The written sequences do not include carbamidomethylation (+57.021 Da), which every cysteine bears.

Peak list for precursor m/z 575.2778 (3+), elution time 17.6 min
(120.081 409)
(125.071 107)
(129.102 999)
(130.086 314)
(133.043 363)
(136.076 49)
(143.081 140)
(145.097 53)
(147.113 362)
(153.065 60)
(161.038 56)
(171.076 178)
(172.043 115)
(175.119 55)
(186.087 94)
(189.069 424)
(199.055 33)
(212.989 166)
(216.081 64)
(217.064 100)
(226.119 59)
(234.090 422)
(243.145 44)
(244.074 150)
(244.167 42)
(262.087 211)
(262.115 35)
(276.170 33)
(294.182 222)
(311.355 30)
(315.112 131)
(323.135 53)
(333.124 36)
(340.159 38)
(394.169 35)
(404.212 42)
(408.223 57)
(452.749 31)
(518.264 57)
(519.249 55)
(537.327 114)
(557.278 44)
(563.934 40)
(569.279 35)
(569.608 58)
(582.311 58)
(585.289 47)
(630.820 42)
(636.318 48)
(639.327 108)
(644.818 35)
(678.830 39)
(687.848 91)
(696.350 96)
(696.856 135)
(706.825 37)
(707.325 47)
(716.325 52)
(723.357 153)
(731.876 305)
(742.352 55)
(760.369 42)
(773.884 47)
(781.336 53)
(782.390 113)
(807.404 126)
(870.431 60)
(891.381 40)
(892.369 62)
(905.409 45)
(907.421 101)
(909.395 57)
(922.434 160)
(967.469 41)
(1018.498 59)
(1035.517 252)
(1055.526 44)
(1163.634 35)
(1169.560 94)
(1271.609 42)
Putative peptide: CTANNKLDRNENFK (confidence 99%)
Calculated mass: 1722.8108 Da
Mass error: +0.5 ppm
Bond coverage: 11 of 13
Measured neutral mass: 1722.812 Da
Interpreted peaks: 120.081 imm(F), 129.102 y1-18, 130.086 y1-17, 133.043 a1, 147.113 y1, 186.087 internal-AN, 234.090 a2, 243.145 internal-NK, 244.074 b2-18, 262.087 b2, 276.170 y2-18, 294.182 y2, 315.112 b3-18, 333.124 b3, 404.212 y6^2, 408.223 y3, 518.264 y8^2, 519.249 y4-18, 569.279 parent-18^3, 569.608 parent-17^3, 582.311 y9^2, 585.289 b10-18^2, 630.820 y10-17^2, 639.327 y10^2, 687.848 y11-17^2, 696.350 y11^2, 696.856 y11^2 13C, 706.825 b12-18^2, 707.325 b12-17^2, 723.357 y12-17^2, 731.876 y12^2, 773.884 y13-17^2, 782.390 y13^2, 807.404 y6, 905.409 y7-17, 922.434 y7, 1018.498 y8-17, 1035.517 y8, 1163.634 y9, 1169.560 b10-18

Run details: The biological source of the sample is Dreissena polymorpha. Proteins run briefly into SDS-PAGE, excised as a single band, trypsin digested; peptides analysed by LC-MS/MS on a Q Exactive HF. Proteins were subjected to digestion with trypsin.